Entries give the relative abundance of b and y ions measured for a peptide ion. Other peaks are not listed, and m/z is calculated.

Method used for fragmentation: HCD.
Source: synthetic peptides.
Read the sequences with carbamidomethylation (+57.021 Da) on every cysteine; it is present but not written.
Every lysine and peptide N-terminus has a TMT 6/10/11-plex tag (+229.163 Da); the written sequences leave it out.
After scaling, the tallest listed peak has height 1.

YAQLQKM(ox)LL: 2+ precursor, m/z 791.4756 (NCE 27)
mz=393.234; abundance=0.33; ion=b1+
mz=464.271; abundance=0.20; ion=b2+
mz=592.329; abundance=0.27; ion=b3+
mz=595.869; abundance=0.28; ion=b6++
mz=669.386; abundance=0.33; ion=b7++
mz=705.413; abundance=0.21; ion=b4+
mz=725.928; abundance=1.00; ion=b8++
mz=749.479; abundance=0.12; ion=y4+
mz=833.472; abundance=0.12; ion=b5+
mz=877.538; abundance=0.11; ion=y5+
mz=990.622; abundance=0.09; ion=y6+
mz=1118.681; abundance=0.11; ion=y7+
mz=1189.718; abundance=0.17; ion=y8+
mz=1190.730; abundance=0.08; ion=b6+

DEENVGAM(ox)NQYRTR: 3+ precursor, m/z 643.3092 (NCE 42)
mz=175.119; abundance=0.40; ion=y1+
mz=216.638; abundance=0.02; ion=y3++
mz=276.167; abundance=0.18; ion=y2+
mz=298.169; abundance=0.04; ion=y4++
mz=345.197; abundance=0.29; ion=b1+
mz=362.198; abundance=0.08; ion=y5++
mz=419.220; abundance=0.10; ion=y6++
mz=432.268; abundance=0.03; ion=y3+
mz=474.240; abundance=0.33; ion=b2+
mz=595.331; abundance=0.05; ion=y4+
mz=603.282; abundance=0.60; ion=b3+
mz=717.325; abundance=1.00; ion=b4+
mz=723.390; abundance=0.03; ion=y5+
mz=816.394; abundance=0.12; ion=b5+
mz=837.433; abundance=0.03; ion=y6+
mz=873.415; abundance=0.23; ion=b6+
mz=944.452; abundance=0.08; ion=b7+

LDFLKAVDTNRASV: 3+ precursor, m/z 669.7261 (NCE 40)
mz=118.086; abundance=0.06; ion=y1+
mz=205.118; abundance=0.14; ion=y2+
mz=343.254; abundance=0.27; ion=b1+
mz=432.257; abundance=0.04; ion=y4+
mz=458.281; abundance=0.93; ion=b2+
mz=538.349; abundance=0.48; ion=b5++
mz=546.299; abundance=0.05; ion=y5+
mz=573.868; abundance=0.43; ion=b6++
mz=605.350; abundance=0.28; ion=b3+
mz=623.402; abundance=0.34; ion=b7++
mz=645.372; abundance=0.09; ion=y10++
mz=647.347; abundance=1.00; ion=y6+
mz=680.916; abundance=0.90; ion=b8++
mz=701.914; abundance=0.09; ion=y11++
mz=718.434; abundance=0.16; ion=b4+
mz=731.440; abundance=0.10; ion=b9++
mz=762.374; abundance=0.18; ion=y7+
mz=775.449; abundance=0.34; ion=y12++
mz=788.461; abundance=0.20; ion=b10++
mz=832.962; abundance=0.15; ion=y13++
mz=861.442; abundance=0.11; ion=y8+
mz=932.480; abundance=0.20; ion=y9+
mz=1289.737; abundance=0.03; ion=y10+
mz=1402.822; abundance=0.02; ion=y11+

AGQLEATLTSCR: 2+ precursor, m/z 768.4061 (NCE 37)
mz=175.119; abundance=0.80; ion=y1+
mz=301.207; abundance=0.72; ion=b1+
mz=335.150; abundance=0.12; ion=y2+
mz=358.229; abundance=0.37; ion=b2+
mz=422.182; abundance=0.11; ion=y3+
mz=486.287; abundance=1.00; ion=b3+
mz=523.229; abundance=0.18; ion=y4+
mz=599.371; abundance=0.47; ion=b4+
mz=636.313; abundance=0.09; ion=y5+
mz=728.414; abundance=0.61; ion=b5+
mz=799.451; abundance=0.43; ion=b6+
mz=808.398; abundance=0.42; ion=y7+
mz=900.499; abundance=0.46; ion=b7+
mz=937.441; abundance=0.21; ion=y8+
mz=1013.583; abundance=0.12; ion=b8+
mz=1050.525; abundance=0.15; ion=y9+
mz=1114.631; abundance=0.06; ion=b9+
mz=1235.605; abundance=0.15; ion=y11+